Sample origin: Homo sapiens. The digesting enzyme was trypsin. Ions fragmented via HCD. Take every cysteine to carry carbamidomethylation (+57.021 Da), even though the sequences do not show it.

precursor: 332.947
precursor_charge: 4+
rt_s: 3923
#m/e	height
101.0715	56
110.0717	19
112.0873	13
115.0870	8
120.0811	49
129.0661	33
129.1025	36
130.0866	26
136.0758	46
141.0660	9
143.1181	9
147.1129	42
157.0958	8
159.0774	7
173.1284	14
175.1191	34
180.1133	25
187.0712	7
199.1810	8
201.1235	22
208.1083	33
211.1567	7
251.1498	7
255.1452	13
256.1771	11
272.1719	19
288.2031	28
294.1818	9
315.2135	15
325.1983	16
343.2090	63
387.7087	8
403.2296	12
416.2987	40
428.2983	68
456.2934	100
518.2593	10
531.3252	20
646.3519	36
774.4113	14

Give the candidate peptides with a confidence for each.
RVSLVGADDLRK
Reliability: very high

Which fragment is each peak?
147.1129 -> y1 +K; 416.2987 -> y3 +LR; 531.3252 -> y4 +D; 646.3519 -> y5 +D; 774.4113 -> y7 +GA; 387.7087 -> y7^2+; 256.1771 -> b2 +RV; 343.2090 -> b3 +S; 456.2934 -> b4 +L; 129.1025 -> y1-18; 130.0866 -> y1-17; 120.0811 -> b2-17^2+; 325.1983 -> b3-18; 315.2135 -> a3; 428.2983 -> a4; 101.0715 -> GA-28 internal; 129.0661 -> GA internal; 157.0958 -> VG internal; 159.0774 -> AD-28 internal; 173.1284 -> SL-28 internal; 187.0712 -> AD internal; 201.1235 -> SL internal; 112.0873 -> imm. R-17

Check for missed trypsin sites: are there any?
Number missed: 2, directly after R1 and R11.